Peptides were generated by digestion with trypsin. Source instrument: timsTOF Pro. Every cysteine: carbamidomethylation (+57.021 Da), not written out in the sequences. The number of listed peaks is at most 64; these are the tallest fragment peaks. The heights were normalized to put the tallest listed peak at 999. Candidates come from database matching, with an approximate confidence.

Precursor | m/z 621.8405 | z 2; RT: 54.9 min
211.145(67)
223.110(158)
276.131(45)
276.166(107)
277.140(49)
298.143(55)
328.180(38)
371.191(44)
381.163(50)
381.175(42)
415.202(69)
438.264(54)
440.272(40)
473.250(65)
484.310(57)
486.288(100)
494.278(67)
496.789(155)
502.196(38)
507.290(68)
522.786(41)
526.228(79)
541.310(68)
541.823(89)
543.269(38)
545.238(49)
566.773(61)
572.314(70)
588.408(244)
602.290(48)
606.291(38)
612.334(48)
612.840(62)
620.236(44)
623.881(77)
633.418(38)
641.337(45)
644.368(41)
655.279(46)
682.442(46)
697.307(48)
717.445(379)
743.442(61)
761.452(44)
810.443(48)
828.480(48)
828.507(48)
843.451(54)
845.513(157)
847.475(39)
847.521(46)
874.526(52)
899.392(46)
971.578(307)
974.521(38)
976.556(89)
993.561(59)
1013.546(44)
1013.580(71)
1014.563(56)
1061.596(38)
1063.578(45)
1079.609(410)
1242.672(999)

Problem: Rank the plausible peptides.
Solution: YSFQELIKSK
Posterior probability: 99%

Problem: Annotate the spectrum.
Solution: 1242.672 precursor, 1079.609 y9, 717.445 y6, 588.408 y5, 223.110 a2, 845.513 y7, 496.789 y8^2+, 526.228 b4, 612.840 precursor-18^2+, 484.310 internal ELIK, 828.480 y7-17, 655.279 b5, 371.191 internal QEL, 1061.596 y9-18